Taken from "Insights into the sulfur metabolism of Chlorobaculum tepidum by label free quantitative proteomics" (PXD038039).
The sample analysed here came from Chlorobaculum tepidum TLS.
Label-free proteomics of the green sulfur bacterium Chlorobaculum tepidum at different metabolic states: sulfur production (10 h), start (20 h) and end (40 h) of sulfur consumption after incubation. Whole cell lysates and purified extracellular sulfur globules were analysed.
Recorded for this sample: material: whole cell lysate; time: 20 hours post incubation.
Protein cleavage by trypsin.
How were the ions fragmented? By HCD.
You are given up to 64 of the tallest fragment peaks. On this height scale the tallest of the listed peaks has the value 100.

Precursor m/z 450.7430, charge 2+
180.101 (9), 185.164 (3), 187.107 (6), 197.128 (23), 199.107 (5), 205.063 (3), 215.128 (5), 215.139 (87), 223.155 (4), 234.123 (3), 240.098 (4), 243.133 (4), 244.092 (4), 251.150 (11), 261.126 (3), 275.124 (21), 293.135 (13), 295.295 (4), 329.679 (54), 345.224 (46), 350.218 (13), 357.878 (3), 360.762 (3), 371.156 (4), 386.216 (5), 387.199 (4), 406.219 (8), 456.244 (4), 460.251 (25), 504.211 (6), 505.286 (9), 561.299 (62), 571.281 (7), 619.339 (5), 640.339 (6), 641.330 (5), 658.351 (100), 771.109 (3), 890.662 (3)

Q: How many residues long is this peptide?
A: Length: 8 residues.

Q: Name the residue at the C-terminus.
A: R, arginine.

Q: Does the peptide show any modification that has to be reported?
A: No, nothing to report.

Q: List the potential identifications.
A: EIPTDGIR (99%)

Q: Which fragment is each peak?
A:
ion	m/z
internal-PT	199.11
a2	215.14
b2	243.13
y6^2	329.68
y3	345.22
internal-PTDG	371.16
y4	460.25
y5	561.30
y6-18	640.34
y6-17	641.33
y6	658.35

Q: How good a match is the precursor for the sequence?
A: Calculation gives m/z 450.7429, hence an error of +0.2 ppm.